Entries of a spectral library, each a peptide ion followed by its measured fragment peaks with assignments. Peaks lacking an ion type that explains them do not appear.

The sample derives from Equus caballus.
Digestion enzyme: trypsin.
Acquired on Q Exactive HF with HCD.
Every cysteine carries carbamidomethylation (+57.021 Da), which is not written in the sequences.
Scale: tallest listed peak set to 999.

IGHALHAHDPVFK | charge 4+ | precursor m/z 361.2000
110.07 : 999 [imm(H)]
120.08 : 686 [imm(F)]
129.10 : 680 [y1-H2O]
130.09 : 550 [y1-NH3]
147.11 : 739 [y1]
167.09 : 246 [internal-GH-CO]
181.11 : 108 [internal-HA-CO]
195.09 : 590 [internal-GH]
197.13 : 180 [y3²⁺]
209.10 : 159 [internal-HA]
245.66 : 177 [y4²⁺]
253.09 : 175 [internal-HD]
266.13 : 205 [internal-GHA]
276.17 : 113 [y2-H2O]
294.18 : 824 [y2]
308.17 : 70 [b3]
318.16 : 80 [b9³⁺]
322.19 : 145 [internal-HAL]
324.13 : 121 [internal-AHD]
371.70 : 108 [y6²⁺]
379.21 : 145 [b4]
393.25 : 111 [y3]
407.22 : 120 [y7²⁺]
424.56 : 92 [y11³⁺]
443.57 : 179 [y12³⁺]
443.91 : 210 [y12³⁺ iso1]
461.19 : 90 [internal-HAHD]
475.75 : 95 [y8²⁺]
476.74 : 202 [b9²⁺]
477.24 : 211 [b9²⁺ iso1]
490.31 : 509 [y4]
532.29 : 111 [y9²⁺]
567.81 : 123 [y10²⁺]
605.33 : 98 [y5]
742.39 : 125 [y6]
813.43 : 99 [y7]
Assignment confidence: 99%

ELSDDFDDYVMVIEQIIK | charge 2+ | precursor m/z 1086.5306
201.12 : 131 [internal-LS]
203.07 : 123 [internal-SD]
215.14 : 720 [a2]
225.12 : 179 [b2-H2O]
243.14 : 324 [b2]
258.11 : 98 [internal-EQ]
260.20 : 288 [y2]
300.08 : 97 [internal-SDD-H2O]
312.16 : 192 [b3-H2O]
318.10 : 452 [internal-SDD]
371.19 : 234 [internal-IEQ]
373.28 : 228 [y3]
427.18 : 105 [b4-H2O]
470.26 : 104 [internal-VIEQ]
501.34 : 287 [y4]
542.21 : 389 [b5-H2O]
560.23 : 108 [b5]
630.39 : 483 [y5]
743.47 : 683 [y6]
842.54 : 449 [y7]
973.58 : 999 [y8]
1072.65 : 639 [y9]
1218.68 : 196 [y10-NH3]
1235.71 : 380 [y10]
1333.70 : 164 [y11-NH3]
1350.74 : 366 [y11]
1465.77 : 579 [y12]
1612.84 : 255 [y13]
1727.86 : 159 [y14]
1842.89 : 110 [y15]
Assignment confidence: 99%

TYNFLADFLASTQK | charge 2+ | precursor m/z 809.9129
120.08 : 418 [imm(F)]
129.10 : 105 [y1-H2O]
130.09 : 61 [y1-NH3]
136.08 : 259 [imm(Y)]
147.11 : 126 [y1]
234.12 : 304 [internal-NF-CO]
237.12 : 999 [a2]
258.15 : 85 [y2-NH3]
262.12 : 203 [internal-NF]
265.12 : 401 [b2]
275.17 : 88 [y2]
278.11 : 119 [internal-YN]
334.14 : 55 [internal-ADF]
375.21 : 117 [internal-NFL]
376.23 : 145 [y3]
379.16 : 400 [b3]
447.22 : 111 [internal-FLAD]
463.25 : 282 [y4]
498.23 : 104 [a4]
526.23 : 168 [b4]
534.29 : 246 [y5]
647.38 : 133 [y6]
794.44 : 212 [y7]
909.47 : 342 [y8]
980.51 : 813 [y9]
1093.59 : 509 [y10]
1240.67 : 214 [y11]
1354.71 : 240 [y12]
Assignment confidence: 99%

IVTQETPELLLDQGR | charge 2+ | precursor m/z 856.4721
173.13 : 25 [internal-VT-CO]
175.12 : 49 [y1]
185.17 : 208 [a2]
201.12 : 44 [internal-VT]
212.10 : 32 [internal-TQ-H2O]
213.16 : 196 [b2]
227.10 : 25 [internal-PE]
230.11 : 247 [internal-TQ]
232.14 : 34 [y2]
258.11 : 44 [internal-QE]
296.20 : 31 [b3-H2O]
314.21 : 51 [b3]
340.19 : 21 [internal-PEL]
341.15 : 34 [internal-TQE-H2O]
359.16 : 158 [internal-TQE]
360.20 : 184 [y3]
424.26 : 23 [b4-H2O]
442.27 : 31 [b4]
458.23 : 29 [internal-VTQE]
460.21 : 72 [internal-TQET]
475.23 : 96 [y4]
520.79 : 36 [y9²⁺]
553.30 : 21 [b5-H2O]
571.31 : 76 [b5]
588.31 : 106 [y5]
654.35 : 35 [b6-H2O]
672.36 : 33 [b6]
690.86 : 38 [y12-H2O²⁺]
701.40 : 109 [y6]
741.39 : 36 [y13-H2O²⁺]
814.48 : 81 [y7]
847.46 : 23 [precursor-H2O²⁺]
943.53 : 40 [y8]
1023.56 : 21 [y9-NH3]
1040.58 : 999 [y9]
1141.63 : 379 [y10]
1252.66 : 76 [y11-H2O]
1270.67 : 297 [y11]
1381.71 : 36 [y12-NH3]
1398.73 : 73 [y12]
1499.78 : 168 [y13]
Assignment confidence: 99%

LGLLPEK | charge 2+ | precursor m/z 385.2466
70.07 : 133 [imm(P)]
84.05 : 15 [imm(E-H2O)]
84.08 : 41 [imm(K-NH3)]
86.10 : 999 [imm(L/I)]
102.06 : 12 [imm(E)]
129.10 : 50 [y1-H2O]
130.09 : 30 [y1-NH3]
143.12 : 60 [a2]
147.11 : 82 [y1]
171.11 : 78 [b2]
183.15 : 10 [internal-LP-CO]
199.11 : 18 [internal-PE-CO]
199.18 : 31 [internal-LL-CO]
211.15 : 13 [internal-LP]
227.10 : 61 [internal-PE]
227.18 : 14 [internal-LL]
258.15 : 18 [y2-H2O]
276.16 : 29 [y2]
284.20 : 43 [b3]
355.20 : 22 [y3-H2O]
373.21 : 388 [y3]
486.29 : 69 [y4]
599.38 : 27 [y5]
656.40 : 156 [y6]
Assignment confidence: 99%